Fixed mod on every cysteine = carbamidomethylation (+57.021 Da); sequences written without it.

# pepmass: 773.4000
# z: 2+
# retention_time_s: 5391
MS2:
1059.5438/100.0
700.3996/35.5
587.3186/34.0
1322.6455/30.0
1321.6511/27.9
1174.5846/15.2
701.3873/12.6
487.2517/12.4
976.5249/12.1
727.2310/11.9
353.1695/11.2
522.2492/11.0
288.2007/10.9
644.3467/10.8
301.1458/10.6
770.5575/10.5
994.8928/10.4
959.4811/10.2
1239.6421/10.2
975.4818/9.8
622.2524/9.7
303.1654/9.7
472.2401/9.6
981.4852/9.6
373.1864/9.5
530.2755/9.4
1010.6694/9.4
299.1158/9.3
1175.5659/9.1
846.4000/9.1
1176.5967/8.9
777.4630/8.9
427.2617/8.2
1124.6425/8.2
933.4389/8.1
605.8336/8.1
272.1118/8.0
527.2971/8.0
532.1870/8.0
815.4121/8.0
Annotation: 288.2007 = y2 +IR, 587.3186 = y5 +PSD, 700.3996 = y6 +L, 815.4121 = y7 +D, 1059.5438 = y9 +PF, 530.2755 = y9^2+, 1174.5846 = y10 +D, 1321.6511 = y11 +F, 487.2517 = b4, 846.4000 = b7 +PFD, 959.4811 = b8 +L, 1322.6455 = y11 isotope
Peptide call: [Delta:H(2)C(2)]-VVFDPFDLPSDIR
Chance of being right: 85%
Error: -1.3 ppm; Share of listed intensity explained: 53%; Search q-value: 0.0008; Order taken from the database: V1-V2, P5-F6, P9-D11, I12-R13

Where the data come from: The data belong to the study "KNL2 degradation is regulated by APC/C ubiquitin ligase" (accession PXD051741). The specimen is from Arabidopsis thaliana. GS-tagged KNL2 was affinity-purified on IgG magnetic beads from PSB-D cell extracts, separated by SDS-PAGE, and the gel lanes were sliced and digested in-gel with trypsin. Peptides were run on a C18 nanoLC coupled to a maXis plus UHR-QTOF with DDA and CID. Conditions of this sample: extract: IgG bead affinity purification, in-gel tryptic digest. The proteins underwent trypsin digestion. Instrument | maXis.